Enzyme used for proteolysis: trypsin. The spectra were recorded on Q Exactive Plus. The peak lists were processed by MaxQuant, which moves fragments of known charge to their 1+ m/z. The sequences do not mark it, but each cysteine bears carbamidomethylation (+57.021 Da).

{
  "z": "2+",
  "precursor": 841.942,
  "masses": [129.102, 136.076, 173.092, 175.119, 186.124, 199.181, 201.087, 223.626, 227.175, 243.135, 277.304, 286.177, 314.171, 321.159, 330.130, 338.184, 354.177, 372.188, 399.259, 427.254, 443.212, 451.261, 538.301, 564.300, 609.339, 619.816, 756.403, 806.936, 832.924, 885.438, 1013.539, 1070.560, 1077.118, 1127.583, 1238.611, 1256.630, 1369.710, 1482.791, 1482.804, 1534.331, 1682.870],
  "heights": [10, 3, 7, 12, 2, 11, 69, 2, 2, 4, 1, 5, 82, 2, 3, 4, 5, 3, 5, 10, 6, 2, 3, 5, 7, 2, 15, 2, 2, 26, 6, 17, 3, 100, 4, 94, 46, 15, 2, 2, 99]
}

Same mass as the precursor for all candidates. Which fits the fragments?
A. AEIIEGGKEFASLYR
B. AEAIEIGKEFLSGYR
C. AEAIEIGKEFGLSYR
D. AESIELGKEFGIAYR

The answer is A. The number of matched b and y ions is 17 for A, 4 for B, 5 for C and 4 for D.

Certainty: very high, 99%
Peaks accounted for:
136.076 immonium Y
173.092 a2
175.119 y1
186.124 internal GK
199.181 internal II-CO
201.087 b2
227.175 internal II
243.135 internal EI
286.177 a3
314.171 b3
321.159 y2-NH3
338.184 y2
372.188 internal EGGK
399.259 a4
427.254 b4
451.261 y3
538.301 y4
564.300 y10^2+
609.339 y5
619.816 y11-H2O^2+
756.403 y6
832.924 precursor-H2O^2+
885.438 y7
1013.539 y8
1070.560 y9
1127.583 y10
1238.611 y11-H2O
1256.630 y11
1369.710 y12
1482.791 y13
1682.870 precursor